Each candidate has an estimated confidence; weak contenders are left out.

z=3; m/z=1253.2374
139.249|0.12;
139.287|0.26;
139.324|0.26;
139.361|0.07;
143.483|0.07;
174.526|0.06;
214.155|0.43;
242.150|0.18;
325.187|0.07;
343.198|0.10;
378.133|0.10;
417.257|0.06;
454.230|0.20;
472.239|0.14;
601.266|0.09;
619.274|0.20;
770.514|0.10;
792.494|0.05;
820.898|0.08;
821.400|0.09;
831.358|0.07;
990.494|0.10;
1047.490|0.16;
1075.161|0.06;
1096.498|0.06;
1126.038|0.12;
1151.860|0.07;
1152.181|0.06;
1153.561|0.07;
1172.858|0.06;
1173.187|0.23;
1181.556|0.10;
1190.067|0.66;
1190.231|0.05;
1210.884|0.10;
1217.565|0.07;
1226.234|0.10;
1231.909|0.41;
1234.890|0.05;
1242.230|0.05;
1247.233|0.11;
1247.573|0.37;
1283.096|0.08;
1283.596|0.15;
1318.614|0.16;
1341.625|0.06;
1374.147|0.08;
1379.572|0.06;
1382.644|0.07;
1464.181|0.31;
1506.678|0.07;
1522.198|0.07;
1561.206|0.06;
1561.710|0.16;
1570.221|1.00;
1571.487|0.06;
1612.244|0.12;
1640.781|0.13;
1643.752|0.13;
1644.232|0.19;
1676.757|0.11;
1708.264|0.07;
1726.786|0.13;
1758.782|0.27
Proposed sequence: [+57.0215]-ALTEM[+15.9949]PDYQAADERPNNQPTTSTYGTANTENRK
Probability correct: 0.75
What each peak is: 214.155 (a_2), 242.150 (b_2), 325.187 (b_3-H2O), 343.198 (b_3), 378.133 (internal TEM[+15.9949]), 417.257 (y_3), 454.230 (b_4-H2O), 472.239 (b_4), 601.266 (b_5-H2O), 619.274 (b_5), 820.898 (y_15 2+), 821.400 (y_15 2+ 13C), 831.358 (b_7), 990.494 (y_9), 1047.490 (y_19 2+), 1153.561 (y_10), 1172.858 (y_31 3+), 1173.187 (y_31 3+ 13C), 1181.556 (y_21-NH3 2+), 1190.067 (y_21 2+), 1231.909 (parent-CH4SO 3+), 1247.233 (parent-H2O 3+), 1247.573 (y_22 2+), 1283.096 (y_23 2+), 1283.596 (y_23 2+ 13C), 1318.614 (y_24 2+), 1341.625 (y_12), 1374.147 (y_25-NH3 2+), 1379.572 (b_12), 1382.644 (y_25 2+), 1464.181 (y_26 2+), 1561.206 (y_28-H2O 2+), 1561.710 (y_28-NH3 2+), 1570.221 (y_28 2+), 1640.781 (y_15), 1643.752 (y_29 2+), 1708.264 (y_30 2+), 1726.786 (y_31-CH4SO 2+), 1758.782 (y_31 2+)

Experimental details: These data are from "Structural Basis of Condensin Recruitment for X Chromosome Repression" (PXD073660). Species sampled: Caenorhabditis elegans. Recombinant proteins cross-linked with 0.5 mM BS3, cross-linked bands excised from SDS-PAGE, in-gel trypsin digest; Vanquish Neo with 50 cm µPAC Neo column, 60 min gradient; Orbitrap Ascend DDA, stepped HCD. Proteins were digested with trypsin. Spectrometer: Orbitrap Ascend.